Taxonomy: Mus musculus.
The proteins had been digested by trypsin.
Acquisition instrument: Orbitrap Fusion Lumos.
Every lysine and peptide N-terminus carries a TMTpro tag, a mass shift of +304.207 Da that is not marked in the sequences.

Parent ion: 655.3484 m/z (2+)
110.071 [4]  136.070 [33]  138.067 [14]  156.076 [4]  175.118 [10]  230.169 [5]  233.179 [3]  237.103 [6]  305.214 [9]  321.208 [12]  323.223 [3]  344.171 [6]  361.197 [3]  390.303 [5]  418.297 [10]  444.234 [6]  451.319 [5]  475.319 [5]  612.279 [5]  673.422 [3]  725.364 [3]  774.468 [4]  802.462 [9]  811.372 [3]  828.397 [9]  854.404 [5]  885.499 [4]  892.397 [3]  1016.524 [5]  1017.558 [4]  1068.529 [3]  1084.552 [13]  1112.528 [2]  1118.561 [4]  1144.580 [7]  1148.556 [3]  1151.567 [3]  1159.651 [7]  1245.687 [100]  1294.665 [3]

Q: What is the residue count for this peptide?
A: Residues: 8.

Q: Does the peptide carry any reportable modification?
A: Yes, oxidation on M6.

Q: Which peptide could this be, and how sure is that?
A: LGPTEM[+15.9949]WR - confident

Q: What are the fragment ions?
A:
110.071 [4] [?]  136.070 [33] [?]  138.067 [14] [?]  156.076 [4] [?]  175.118 [10] [y1]  230.169 [5] [?]  233.179 [3] [?]  237.103 [6] [?]  305.214 [9] [cleaved tag]  321.208 [12] [?]  323.223 [3] [?]  344.171 [6] [y2-NH3]  361.197 [3] [y2]  390.303 [5] [a1]  418.297 [10] [b1]  444.234 [6] [y3-CH4SO]  451.319 [5] [?]  475.319 [5] [b2]  612.279 [5] [?]  673.422 [3] [b4]  725.364 [3] [?]  774.468 [4] [a5]  802.462 [9] [b5]  811.372 [3] [?]  828.397 [9] [y7-CH4SO]  854.404 [5] [?]  885.499 [4] [b6-CH4SO]  892.397 [3] [y7]  1016.524 [5] [?]  1017.558 [4] [?]  1068.529 [3] [?]  1084.552 [13] [?]  1112.528 [2] [?]  1118.561 [4] [?]  1144.580 [7] [?]  1148.556 [3] [?]  1151.567 [3] [?]  1159.651 [7] [?]  1245.687 [100] [?]  1294.665 [3] [?]